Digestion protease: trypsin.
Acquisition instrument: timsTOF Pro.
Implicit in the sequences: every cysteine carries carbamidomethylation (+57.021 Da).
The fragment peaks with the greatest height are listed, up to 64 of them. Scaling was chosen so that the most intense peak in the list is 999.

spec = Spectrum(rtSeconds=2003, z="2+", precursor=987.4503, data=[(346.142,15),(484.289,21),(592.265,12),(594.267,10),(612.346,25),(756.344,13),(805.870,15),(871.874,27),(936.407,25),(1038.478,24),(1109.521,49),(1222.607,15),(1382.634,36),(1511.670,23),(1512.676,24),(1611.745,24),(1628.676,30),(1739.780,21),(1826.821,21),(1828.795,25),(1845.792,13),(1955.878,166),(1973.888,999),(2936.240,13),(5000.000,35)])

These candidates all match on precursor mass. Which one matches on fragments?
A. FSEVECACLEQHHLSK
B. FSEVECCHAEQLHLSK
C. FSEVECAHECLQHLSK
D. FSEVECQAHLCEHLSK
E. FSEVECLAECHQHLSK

E (FSEVECLAECHQHLSK). Tally of matched b and y ions: 9 for A, 9 for B, 10 for C, 9 for D and 13 for E.

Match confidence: very high
Identified fragments:
1973.888 → precursor
1109.521 → y9
1382.634 → y11
612.346 → y5
936.407 → b8
1038.478 → y8
1512.676 → y12+i
1511.670 → y12
1739.780 → y14
1826.821 → y15
484.289 → y4
805.870 → y13²⁺
1222.607 → y10
346.142 → b3-H2O
756.344 → y12²⁺
592.265 → b5